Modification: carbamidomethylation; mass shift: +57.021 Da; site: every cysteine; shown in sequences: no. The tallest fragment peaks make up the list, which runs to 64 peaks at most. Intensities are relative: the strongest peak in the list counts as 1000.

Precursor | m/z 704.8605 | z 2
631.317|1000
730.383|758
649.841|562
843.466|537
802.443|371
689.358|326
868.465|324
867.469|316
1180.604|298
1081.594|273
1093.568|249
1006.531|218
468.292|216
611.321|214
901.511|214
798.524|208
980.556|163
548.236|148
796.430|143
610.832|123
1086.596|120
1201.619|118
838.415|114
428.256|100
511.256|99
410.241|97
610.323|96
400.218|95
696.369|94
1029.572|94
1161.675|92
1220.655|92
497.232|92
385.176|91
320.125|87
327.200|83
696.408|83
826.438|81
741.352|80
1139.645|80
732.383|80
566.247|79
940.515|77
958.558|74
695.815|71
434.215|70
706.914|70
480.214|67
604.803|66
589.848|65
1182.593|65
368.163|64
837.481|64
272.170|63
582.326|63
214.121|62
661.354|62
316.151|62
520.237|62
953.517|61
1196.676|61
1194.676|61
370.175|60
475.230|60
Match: DISSYLVNQVDR
Match confidence: 99%
Other contenders: none
Modified residues: none
Chemical formula: C60H97N17O22
Calculated monoisotopic mass: 1407.6994 Da
Intensity explained: 35%
Backbone bonds with an ion: 6 of 11
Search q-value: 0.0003
Measured neutral mass: 1407.706 Da
Order not fixed by the main ion series: D1-I2, N8-R12
Peak labels: 316.15: b3, 385.18: b4-H2O, 548.24: b5-H2O, 566.25: b5, 631.32: y5, 730.38: y6, 826.44: y7-NH3, 843.47: y7, 1006.53: y8, 1093.57: y9, 1180.60: y10
Likely also present: NVITLGNEVPVPR (2+), giving 214.12: b2, 272.17: y2, 468.29: y4, 696.41: y6, 867.47: y8, 940.52: b9, 980.56: y9

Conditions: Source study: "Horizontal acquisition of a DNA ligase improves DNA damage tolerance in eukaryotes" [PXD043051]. The sample was prepared from Adineta vaga. The protease used was trypsin. Analysis was carried out on timsTOF Pro.